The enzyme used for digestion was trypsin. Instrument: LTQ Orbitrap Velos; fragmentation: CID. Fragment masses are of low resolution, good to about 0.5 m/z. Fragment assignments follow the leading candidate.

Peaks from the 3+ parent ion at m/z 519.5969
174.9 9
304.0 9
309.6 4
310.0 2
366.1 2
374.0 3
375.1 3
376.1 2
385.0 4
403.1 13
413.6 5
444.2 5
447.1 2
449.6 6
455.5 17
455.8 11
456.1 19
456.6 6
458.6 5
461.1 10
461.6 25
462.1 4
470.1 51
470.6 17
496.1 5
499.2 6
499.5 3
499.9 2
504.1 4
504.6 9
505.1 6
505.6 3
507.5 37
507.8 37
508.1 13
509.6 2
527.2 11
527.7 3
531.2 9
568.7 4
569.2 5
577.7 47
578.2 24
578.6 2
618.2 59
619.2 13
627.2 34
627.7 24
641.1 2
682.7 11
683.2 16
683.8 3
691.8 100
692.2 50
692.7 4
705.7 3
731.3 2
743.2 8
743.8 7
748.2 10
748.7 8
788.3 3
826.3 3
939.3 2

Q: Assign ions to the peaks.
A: b2 (174.9), b3 (304.0), y6++ (309.6), y7++ (366.1), b4 (403.1), b8++ (413.6), y4 (444.2), y9++ (458.6), b9-H2O++ (461.1), b9++ (470.1), b5 (504.1), b10-H2O++ (504.6), y10++ (527.2), y5 (531.2), y11++ (577.7), y6 (618.2), y6 M+1 (619.2), y12++ (627.2), b6 (641.1), y13-H2O++ (682.7), y13++ (691.8), b14++ (705.7), y7 (731.3), y14++ (743.2), y8 (788.3), b8 (826.3), b9 (939.3)

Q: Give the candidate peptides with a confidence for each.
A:
  ACEVTHQGLSSPVTK | 0.99

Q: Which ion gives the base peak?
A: The peak at m/z 691.8 is y13++: the last 13 residues (EVTHQGLSSPVTK), charge 2+.